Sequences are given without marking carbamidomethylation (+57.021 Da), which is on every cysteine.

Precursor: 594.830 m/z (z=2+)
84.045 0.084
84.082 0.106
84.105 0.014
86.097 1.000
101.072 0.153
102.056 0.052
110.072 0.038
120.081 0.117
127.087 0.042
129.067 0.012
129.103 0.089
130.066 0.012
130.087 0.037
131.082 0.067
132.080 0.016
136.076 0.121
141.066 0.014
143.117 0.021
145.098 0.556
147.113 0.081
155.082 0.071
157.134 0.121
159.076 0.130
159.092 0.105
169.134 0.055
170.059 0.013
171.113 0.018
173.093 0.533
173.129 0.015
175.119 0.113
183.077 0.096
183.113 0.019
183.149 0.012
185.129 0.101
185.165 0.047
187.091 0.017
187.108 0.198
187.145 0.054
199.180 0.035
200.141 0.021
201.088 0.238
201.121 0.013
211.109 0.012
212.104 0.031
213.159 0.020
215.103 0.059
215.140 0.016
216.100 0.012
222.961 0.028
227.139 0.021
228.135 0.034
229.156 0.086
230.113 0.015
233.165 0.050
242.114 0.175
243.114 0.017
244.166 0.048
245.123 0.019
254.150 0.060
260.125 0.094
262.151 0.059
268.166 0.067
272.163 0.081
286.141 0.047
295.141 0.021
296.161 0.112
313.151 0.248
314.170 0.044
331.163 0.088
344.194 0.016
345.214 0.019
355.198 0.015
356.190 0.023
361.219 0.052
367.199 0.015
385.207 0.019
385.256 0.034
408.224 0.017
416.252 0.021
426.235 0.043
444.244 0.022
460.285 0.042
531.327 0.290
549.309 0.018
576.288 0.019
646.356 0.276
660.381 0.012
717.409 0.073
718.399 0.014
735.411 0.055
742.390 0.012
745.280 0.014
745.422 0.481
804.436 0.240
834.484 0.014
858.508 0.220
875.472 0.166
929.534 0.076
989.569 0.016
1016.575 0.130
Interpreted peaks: y(1) +R (175.119), y(2) +S (262.151), y(3) +V (361.219), y(4) +V (460.285), y(5) +A (531.327), y(6) +D (646.356), y(7) +V (745.422), y(8) +I (858.508), y(9) +A (929.534), y(10) +S (1016.575), b(2) +TA (173.093), b(3) +S (260.125), b(4) +A (331.163), b(5) +I (444.244), y(2)-NH3 (245.123), y(3)-NH3 (344.194), b(2)-H2O (155.082), b(3)-H2O (242.114), b(4)-H2O (313.151), b(5)-H2O (426.235), a(2) (145.098), a(5) (416.252), int AS-CO (131.082), int AS-H2O (141.066), int AV-CO (143.117), int AI-CO (157.134), int AS (159.076), int AV (171.113), int AI (185.129), int IV-CO (185.165), int VS (187.108), int ASA-H2O (212.104), int IV (213.159), int VD (215.103), int ASA (230.113), int SAI-H2O (254.150), int SAI (272.163), int VDA (286.141), int VDAV (385.207), Imm-L/I (86.097)
Interpretation: TASAIVDAVVSR (99%)
Modifications: none; Chemical formula: C50H89N15O18; Intensity explained: 65%; Bonds covered: 10 of 11; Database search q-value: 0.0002; Precursor neutral mass: 1187.645 Da

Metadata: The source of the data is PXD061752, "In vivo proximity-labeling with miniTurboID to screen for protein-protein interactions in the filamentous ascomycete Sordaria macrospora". The sample was prepared from Sordaria macrospora. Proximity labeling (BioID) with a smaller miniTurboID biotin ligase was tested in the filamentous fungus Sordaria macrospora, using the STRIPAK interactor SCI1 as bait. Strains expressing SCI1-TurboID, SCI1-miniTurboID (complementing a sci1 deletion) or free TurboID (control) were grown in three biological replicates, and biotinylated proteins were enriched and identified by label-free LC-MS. Recorded for this sample: material: mycelium, biotin affinity-enriched proteins; medium: Biomalt maize medium. Enzyme used for proteolysis: trypsin. The experiment used Q Exactive HF as its mass spectrometer. Where isotope peaks gave a fragment's charge, it was converted to its singly charged m/z.